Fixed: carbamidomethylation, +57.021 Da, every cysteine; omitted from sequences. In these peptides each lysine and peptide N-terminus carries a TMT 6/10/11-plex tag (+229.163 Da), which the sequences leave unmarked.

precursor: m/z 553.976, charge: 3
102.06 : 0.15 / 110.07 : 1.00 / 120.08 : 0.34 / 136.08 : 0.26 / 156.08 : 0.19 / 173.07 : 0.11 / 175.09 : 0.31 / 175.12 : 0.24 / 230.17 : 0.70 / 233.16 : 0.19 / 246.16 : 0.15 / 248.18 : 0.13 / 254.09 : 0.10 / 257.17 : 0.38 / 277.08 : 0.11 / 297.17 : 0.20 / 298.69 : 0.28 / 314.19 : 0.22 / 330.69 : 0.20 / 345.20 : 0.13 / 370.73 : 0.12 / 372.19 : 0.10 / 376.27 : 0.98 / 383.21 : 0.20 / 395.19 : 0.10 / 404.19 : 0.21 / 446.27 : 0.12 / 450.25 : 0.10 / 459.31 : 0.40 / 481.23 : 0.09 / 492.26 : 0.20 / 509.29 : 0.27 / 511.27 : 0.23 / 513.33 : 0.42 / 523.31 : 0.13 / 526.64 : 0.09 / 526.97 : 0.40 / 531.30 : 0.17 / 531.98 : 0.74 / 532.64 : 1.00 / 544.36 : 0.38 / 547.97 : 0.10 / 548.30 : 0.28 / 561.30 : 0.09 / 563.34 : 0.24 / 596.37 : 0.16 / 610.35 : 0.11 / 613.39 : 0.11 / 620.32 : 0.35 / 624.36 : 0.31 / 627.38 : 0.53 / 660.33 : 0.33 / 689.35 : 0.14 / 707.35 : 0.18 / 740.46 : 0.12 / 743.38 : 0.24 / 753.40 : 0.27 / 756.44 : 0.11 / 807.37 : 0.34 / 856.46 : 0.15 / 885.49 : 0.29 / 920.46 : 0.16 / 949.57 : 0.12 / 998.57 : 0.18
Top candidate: ETAEM(ox)LLNHK - confident
Monoisotopic mass: 1658.9067 Da | Explained intensity: 45% | Backbone bonds with an ion: 7 of 9 | Source protein: CBS domain-containing protein (DQK91_06925, A0A6P1ZLU2) | Protein positions: 98-107 | Measured neutral mass: 1658.906 Da
Assignments: 110.07 H immonium, 532.64 precursor-CH4SO+++, 376.27 y1, 230.17 tag ion, 627.38 y3, 513.33 y2, 257.17 y2++, 807.37 b5, 660.33 b4, 548.30 precursor-NH3+++, 743.38 b5-CH4SO, 314.19 y3++, 531.30 b3, 920.46 b6, 856.46 b6-CH4SO, 102.06 E immonium, 370.73 y4++, 740.46 y4, 610.35 y3-NH3, 547.97 precursor-H2O+++

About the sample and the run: The specimen is from Oceanidesulfovibrio marinus. Experimental condition: run type: fraction series; strain: CS1; material: cells. Digestion of the proteins employed trypsin. Recorded with HCD fragmentation (instrument: Q Exactive Plus).